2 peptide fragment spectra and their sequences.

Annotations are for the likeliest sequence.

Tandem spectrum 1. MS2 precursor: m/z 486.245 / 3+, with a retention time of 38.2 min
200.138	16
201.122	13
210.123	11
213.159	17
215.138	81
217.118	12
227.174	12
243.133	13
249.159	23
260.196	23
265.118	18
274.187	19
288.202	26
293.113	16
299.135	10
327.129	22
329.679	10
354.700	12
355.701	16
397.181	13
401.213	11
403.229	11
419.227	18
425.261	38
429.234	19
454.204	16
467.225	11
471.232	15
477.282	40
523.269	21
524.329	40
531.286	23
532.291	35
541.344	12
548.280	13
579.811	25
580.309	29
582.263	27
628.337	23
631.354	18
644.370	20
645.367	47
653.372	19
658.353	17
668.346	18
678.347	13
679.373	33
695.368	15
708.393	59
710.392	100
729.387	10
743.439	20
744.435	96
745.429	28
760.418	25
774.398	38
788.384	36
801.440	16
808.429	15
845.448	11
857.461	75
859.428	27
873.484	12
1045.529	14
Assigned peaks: 288.202 is y2 | 327.129 is b4-17 | 355.701 is y6^2 | 397.181 is b5-18 | 425.261 is y3 | 429.234 is y7^2 | 454.204 is b6-18 | 524.329 is y4 | 582.263 is b7-18 | 653.372 is y5 | 710.392 is y6 | 857.461 is y7
Proposed peptide: QTGGAGQFGEVHLR [0.90]

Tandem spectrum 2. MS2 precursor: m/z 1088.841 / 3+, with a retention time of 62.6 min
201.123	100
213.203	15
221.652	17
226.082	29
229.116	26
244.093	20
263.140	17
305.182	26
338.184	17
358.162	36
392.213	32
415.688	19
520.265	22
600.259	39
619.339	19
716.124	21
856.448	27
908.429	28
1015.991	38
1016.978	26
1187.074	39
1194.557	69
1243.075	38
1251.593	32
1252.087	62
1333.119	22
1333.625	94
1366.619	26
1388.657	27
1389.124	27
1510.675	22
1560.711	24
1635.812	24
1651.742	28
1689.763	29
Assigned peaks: 201.123 is a2 | 226.082 is internal EN-18 | 229.116 is b2 | 244.093 is internal EN | 305.182 is y3 | 358.162 is b3 | 392.213 is y4 | 520.265 is y5 | 600.259 is b5 | 619.339 is y6 | 1015.991 is y19^2 | 1187.074 is y22^2 | 1194.557 is y12 | 1243.075 is y23-17^2 | 1251.593 is y23^2 | 1252.087 is y23^2 isotope | 1333.119 is y24^2 | 1388.657 is y25-17^2
Proposed peptide: DIENQYETQITQIEHEVSSSGQEVQSSAK [0.90]

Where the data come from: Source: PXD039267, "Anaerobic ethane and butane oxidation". Two anaerobic bioreactor enrichments seeded with wastewater sludge were fed ethane or butane with nitrate to study nitrate-dependent oxidation of short-chain gaseous alkanes by "Ca. Alkanivorans nitratireducens". Metaproteomics was done on biomass taken in Phase 1 (nitrate reduction to nitrite and dinitrogen) and Phase 2 (nitrite reduction to ammonium and dinitrogen) of batch tests for each reactor. enzyme=trypsin. The instrument in this experiment was Q Exactive; ions were fragmented by HCD.